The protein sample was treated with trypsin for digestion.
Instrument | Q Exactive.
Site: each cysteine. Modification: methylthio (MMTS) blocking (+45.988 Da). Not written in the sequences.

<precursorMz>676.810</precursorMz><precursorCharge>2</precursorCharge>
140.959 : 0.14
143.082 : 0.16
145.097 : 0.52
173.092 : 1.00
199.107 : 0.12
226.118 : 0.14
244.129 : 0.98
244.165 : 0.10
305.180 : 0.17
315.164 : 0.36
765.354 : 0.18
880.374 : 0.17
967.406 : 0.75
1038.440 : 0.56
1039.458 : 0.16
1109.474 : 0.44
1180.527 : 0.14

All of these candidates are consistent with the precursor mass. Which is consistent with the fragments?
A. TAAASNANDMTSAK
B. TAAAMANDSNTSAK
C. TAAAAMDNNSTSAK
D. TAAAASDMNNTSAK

Candidate D, TAAAASDMNNTSAK. Matching the b and y ions to the spectrum gives 7 for A, 7 for B, 8 for C and 10 for D.

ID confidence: 99%
Peaks accounted for: 305.180 (y3); 765.354 (y7); 880.374 (y8); 967.406 (y9); 1038.440 (y10); 1109.474 (y11); 1180.527 (y12); 173.092 (b2); 244.129 (b3); 315.164 (b4); 226.118 (b3-H2O); 145.097 (a2); 143.082 (int AA)